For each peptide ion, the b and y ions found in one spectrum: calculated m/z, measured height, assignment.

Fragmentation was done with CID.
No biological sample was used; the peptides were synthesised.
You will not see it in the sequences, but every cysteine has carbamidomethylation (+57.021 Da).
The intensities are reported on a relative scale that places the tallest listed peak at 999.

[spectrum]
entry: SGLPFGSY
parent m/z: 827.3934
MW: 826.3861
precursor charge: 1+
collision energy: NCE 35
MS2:
1. 502.266=60 <b_5+>
2. 559.287=80 <b_6+>
3. 570.256=999 <y_5+>
4. 646.320=160 <b_7+>
5. 683.340=50 <y_6+>

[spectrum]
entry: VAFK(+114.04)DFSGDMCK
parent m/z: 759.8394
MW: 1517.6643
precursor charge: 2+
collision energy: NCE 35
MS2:
1. 307.143=60 <y_2+>
2. 318.181=10 <b_3+>
3. 438.184=120 <y_3+>
4. 553.211=40 <y_4+>
5. 560.319=110 <b_4+>
6. 601.252=150 <y_9++>
7. 610.232=150 <y_5+>
8. 674.787=20 <y_10++>
9. 675.346=999 <b_5+>
10. 697.264=190 <y_6+>
11. 710.305=150 <y_11++>
12. 822.414=80 <b_6+>
13. 844.333=200 <y_7+>
14. 909.446=70 <b_7+>
15. 959.360=440 <y_8+>
16. 966.468=20 <b_8+>
17. 1081.495=80 <b_9+>
18. 1201.498=100 <y_9+>
19. 1212.535=40 <b_10+>
20. 1348.566=30 <y_10+>
21. 1372.566=50 <b_11+>

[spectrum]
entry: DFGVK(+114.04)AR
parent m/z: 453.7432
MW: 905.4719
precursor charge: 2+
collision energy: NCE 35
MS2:
1. 175.119=110 <y_1+>
2. 246.156=150 <y_2+>
3. 263.103=220 <b_2+>
4. 294.185=40 <y_4++>
5. 320.124=290 <b_3+>
6. 322.696=380 <y_5++>
7. 396.230=260 <y_6++>
8. 419.193=280 <b_4+>
9. 488.294=999 <y_3+>
10. 587.362=130 <y_4+>
11. 644.384=779 <y_5+>
12. 661.330=60 <b_5+>
13. 732.367=30 <b_6+>

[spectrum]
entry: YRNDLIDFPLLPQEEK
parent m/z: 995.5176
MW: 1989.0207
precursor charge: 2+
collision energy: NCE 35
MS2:
1. 405.198=20 <y_3+>
2. 434.215=10 <b_3+>
3. 533.257=20 <y_4+>
4. 549.242=150 <b_4+>
5. 550.803=30 <y_9++>
6. 630.309=709 <y_5+>
7. 662.326=60 <b_5+>
8. 680.867=20 <b_11++>
9. 743.393=130 <y_6+>
10. 775.410=120 <b_6+>
11. 793.422=20 <b_13++>
12. 856.477=30 <y_7+>
13. 857.944=20 <b_14++>
14. 890.437=999 <b_7+>
15. 913.986=20 <y_15++>
16. 922.465=20 <b_15++>
17. 953.530=380 <y_8+>
18. 1037.505=340 <b_8+>
19. 1100.599=689 <y_9+>
20. 1134.558=20 <b_9+>
21. 1215.626=100 <y_10+>
22. 1247.642=150 <b_10+>
23. 1328.710=50 <y_11+>
24. 1360.726=889 <b_11+>
25. 1441.794=90 <y_12+>
26. 1585.837=40 <b_13+>
27. 1670.864=20 <y_14+>
28. 1714.880=60 <b_14+>
29. 1843.922=20 <b_15+>

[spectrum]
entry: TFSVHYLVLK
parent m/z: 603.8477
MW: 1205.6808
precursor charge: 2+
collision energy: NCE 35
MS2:
1. 249.123=190 <b_2+>
2. 260.197=130 <y_2+>
3. 318.210=210 <y_5++>
4. 336.155=80 <b_3+>
5. 359.265=90 <y_3+>
6. 386.739=290 <y_6++>
7. 424.719=10 <b_7++>
8. 435.224=20 <b_4+>
9. 436.274=80 <y_7++>
10. 472.349=140 <y_4+>
11. 474.253=30 <b_8++>
12. 479.790=999 <y_8++>
13. 530.795=40 <b_9++>
14. 553.324=270 <y_9++>
15. 572.283=170 <b_5+>
16. 635.413=320 <y_5+>
17. 735.346=70 <b_6+>
18. 772.472=609 <y_6+>
19. 848.430=90 <b_7+>
20. 871.540=200 <y_7+>
21. 947.499=210 <b_8+>
22. 958.572=799 <y_8+>
23. 1060.583=240 <b_9+>

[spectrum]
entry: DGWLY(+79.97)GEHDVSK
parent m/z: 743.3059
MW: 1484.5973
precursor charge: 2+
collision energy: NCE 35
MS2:
1. 234.145=60 <y_2+>
2. 333.213=130 <y_3+>
3. 357.674=140 <y_6++>
4. 359.135=260 <b_3+>
5. 448.240=170 <y_4+>
6. 472.219=230 <b_4+>
7. 507.700=50 <y_8++>
8. 519.689=30 <b_8++>
9. 564.242=270 <y_9++>
10. 577.203=50 <b_9++>
11. 585.299=410 <y_5+>
12. 657.282=440 <y_10++>
13. 670.253=100 <b_11++>
14. 685.792=999 <y_11++>
15. 714.342=150 <y_6+>
16. 715.249=859 <b_5+>
17. 771.363=549 <y_7+>
18. 772.270=140 <b_6+>
19. 901.313=210 <b_7+>
20. 1014.393=779 <y_8+>
21. 1038.372=150 <b_8+>
22. 1127.477=460 <y_9+>
23. 1153.399=130 <b_9+>
24. 1252.467=260 <b_10+>
25. 1313.556=20 <y_10+>
26. 1339.499=100 <b_11+>

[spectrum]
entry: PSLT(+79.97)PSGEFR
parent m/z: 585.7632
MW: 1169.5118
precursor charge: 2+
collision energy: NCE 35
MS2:
1. 175.119=20 <y_1+>
2. 185.092=20 <b_2+>
3. 298.176=30 <b_3+>
4. 322.187=230 <y_2+>
5. 346.672=10 <y_6++>
6. 479.190=749 <b_4+>
7. 493.721=50 <y_8++>
8. 508.251=120 <y_4+>
9. 537.237=360 <y_9++>
10. 576.243=190 <b_5+>
11. 595.283=20 <y_5+>
12. 663.275=10 <b_6+>
13. 692.336=999 <y_6+>
14. 849.339=20 <b_8+>
15. 873.350=30 <y_7+>
16. 986.434=50 <y_8+>
17. 996.407=20 <b_9+>
18. 1073.466=20 <y_9+>

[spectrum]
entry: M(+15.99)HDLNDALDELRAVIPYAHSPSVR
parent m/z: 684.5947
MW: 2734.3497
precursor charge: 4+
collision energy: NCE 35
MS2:
1. 274.187=14 <y_2+>
2. 285.102=111 <b_2+>
3. 314.131=14 <b_5++>
4. 338.510=14 <y_9+++>
5. 341.685=180 <y_6++>
6. 361.219=28 <y_3+>
7. 371.645=28 <b_6++>
8. 377.204=55 <y_7++>
9. 400.129=97 <b_3+>
10. 407.163=28 <b_7++>
11. 409.228=14 <y_11+++>
12. 432.907=14 <y_12+++>
13. 458.272=541 <y_4+>
14. 463.705=42 <b_8++>
15. 480.558=42 <b_12+++>
16. 484.941=42 <y_13+++>
17. 504.237=28 <b_13+++>
18. 507.262=264 <y_9++>
19. 513.213=69 <b_4+>
20. 521.219=28 <b_9++>
21. 522.635=166 <y_14+++>
22. 537.259=69 <b_14+++>
23. 545.304=624 <y_5+>
24. 563.804=125 <y_10++>
25. 565.649=250 <y_15+++>
26. 574.954=69 <b_15+++>
27. 585.740=97 <b_10++>
28. 603.992=97 <y_16+++>
29. 607.305=69 <b_16+++>
30. 613.338=111 <y_11++>
31. 627.255=139 <b_5+>
32. 641.686=180 <y_17+++>
33. 642.282=139 <b_11++>
34. 648.857=139 <y_12++>
35. 661.660=264 <b_17+++>
36. 665.365=694 <y_18+++>
37. 703.708=55 <y_19+++>
38. 720.333=69 <b_12++>
39. 726.907=55 <y_13++>
40. 731.025=305 <b_19+++>
41. 741.722=83 <y_20+++>
42. 742.282=416 <b_6+>
43. 753.400=222 <y_7+>
44. 755.851=194 <b_13++>
45. 760.036=416 <b_20+++>
46. 779.417=458 <y_21+++>
47. 783.449=111 <y_14++>
48. 792.386=69 <b_21+++>
49. 805.386=513 <b_14++>
50. 813.320=208 <b_7+>
51. 817.759=680 <y_22+++>
52. 821.397=97 <b_22+++>
53. 847.970=153 <y_15++>
54. 854.420=111 <b_23+++>
55. 861.928=999 <b_15++>
56. 863.445=486 <y_23+++>
57. 905.484=125 <y_16++>
58. 910.454=83 <b_16++>
59. 916.464=97 <y_8+>
60. 926.404=111 <b_8+>
61. 962.026=125 <y_17++>
62. 991.986=69 <b_17++>
63. 997.545=111 <y_18++>
64. 1013.516=319 <y_9+>
65. 1027.504=333 <b_18++>
66. 1041.431=69 <b_9+>
67. 1055.058=14 <y_19++>
68. 1096.034=14 <b_19++>
69. 1112.079=42 <y_20++>
70. 1126.600=42 <y_10+>
71. 1168.621=28 <y_21++>
72. 1170.473=28 <b_10+>
73. 1231.592=14 <b_22++>
74. 1439.658=55 <b_12+>

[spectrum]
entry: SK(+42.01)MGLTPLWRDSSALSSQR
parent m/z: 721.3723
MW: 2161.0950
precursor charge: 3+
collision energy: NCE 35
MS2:
1. 223.607=10 <b_4++>
2. 258.145=80 <b_2+>
3. 389.185=70 <b_3+>
4. 390.210=20 <y_3+>
5. 446.207=10 <b_4+>
6. 477.242=30 <y_4+>
7. 553.781=20 <y_10++>
8. 559.291=30 <b_5+>
9. 590.326=30 <y_5+>
10. 606.832=20 <b_10++>
11. 646.821=20 <y_11++>
12. 660.339=50 <b_6+>
13. 661.363=30 <y_6+>
14. 664.345=30 <b_11++>
15. 703.363=50 <y_12++>
16. 707.861=20 <b_12++>
17. 748.395=10 <y_7+>
18. 751.889=210 <y_13++>
19. 786.896=20 <b_14++>
20. 802.413=230 <y_14++>
21. 835.427=10 <y_8+>
22. 843.438=30 <b_15++>
23. 858.955=60 <y_15++>
24. 870.475=10 <b_8+>
25. 886.954=20 <b_16++>
26. 887.466=500 <y_16++>
27. 950.454=40 <y_9+>
28. 952.986=999 <y_17++>
29. 994.499=20 <b_18++>

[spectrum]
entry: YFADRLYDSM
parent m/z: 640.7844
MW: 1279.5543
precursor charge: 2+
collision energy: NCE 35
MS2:
1. 237.090=230 <y_2+>
2. 311.139=330 <b_2+>
3. 352.117=120 <y_3+>
4. 382.176=80 <b_3+>
5. 383.698=30 <b_6++>
6. 392.687=80 <y_6++>
7. 450.200=30 <y_7++>
8. 465.229=30 <b_7++>
9. 485.719=20 <y_8++>
10. 497.203=150 <b_4+>
11. 515.181=160 <y_4+>
12. 522.743=250 <b_8++>
13. 559.253=120 <y_9++>
14. 566.259=380 <b_9++>
15. 628.265=100 <y_5+>
16. 653.304=130 <b_5+>
17. 766.388=440 <b_6+>
18. 784.366=120 <y_6+>
19. 899.393=250 <y_7+>
20. 929.452=709 <b_7+>
21. 970.430=999 <y_8+>
22. 1044.479=559 <b_8+>
23. 1117.498=60 <y_9+>
24. 1131.510=210 <b_9+>

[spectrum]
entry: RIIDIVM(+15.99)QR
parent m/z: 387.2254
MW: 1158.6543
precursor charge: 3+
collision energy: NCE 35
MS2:
1. 175.119=90 <y_1+>
2. 225.610=100 <y_3++>
3. 270.192=10 <b_2+>
4. 275.144=260 <y_4++>
5. 303.178=140 <y_2+>
6. 306.197=70 <b_5++>
7. 331.686=60 <y_5++>
8. 355.732=689 <b_6++>
9. 429.249=290 <b_7++>
10. 450.213=999 <y_3+>
11. 493.279=40 <b_8++>
12. 498.303=280 <b_4+>
13. 502.284=10 <y_8++>
14. 549.281=240 <y_4+>
15. 611.388=649 <b_5+>
16. 710.456=50 <b_6+>

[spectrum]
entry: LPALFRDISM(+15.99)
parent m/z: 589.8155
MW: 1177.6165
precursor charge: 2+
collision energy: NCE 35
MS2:
1. 211.144=50 <b_2+>
2. 253.085=150 <y_2+>
3. 282.181=140 <b_3+>
4. 366.169=20 <y_3+>
5. 395.265=80 <b_4+>
6. 449.229=20 <y_7++>
7. 463.777=20 <b_8++>
8. 481.196=10 <y_4+>
9. 484.747=30 <y_8++>
10. 507.293=30 <b_9++>
11. 533.273=999 <y_9++>
12. 542.334=40 <b_5+>
13. 637.297=120 <y_5+>
14. 698.435=30 <b_6+>
15. 784.366=380 <y_6+>
16. 813.462=70 <b_7+>
17. 897.450=150 <y_7+>
18. 926.546=270 <b_8+>
19. 968.487=260 <y_8+>
20. 1013.578=140 <b_9+>
21. 1065.540=40 <y_9+>

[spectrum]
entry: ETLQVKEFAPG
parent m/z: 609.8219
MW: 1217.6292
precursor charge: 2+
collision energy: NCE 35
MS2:
1. 173.092=80 <y_2+>
2. 244.129=40 <y_3+>
3. 472.240=20 <b_4+>
4. 488.261=10 <b_8++>
5. 494.777=50 <y_9++>
6. 520.240=10 <y_5+>
7. 523.779=30 <b_9++>
8. 545.301=40 <y_10++>
9. 571.309=80 <b_5+>
10. 572.306=70 <b_10++>
11. 648.335=140 <y_6+>
12. 747.404=60 <y_7+>
13. 875.462=40 <y_8+>
14. 975.515=100 <b_8+>
15. 988.546=20 <y_9+>
16. 1046.552=999 <b_9+>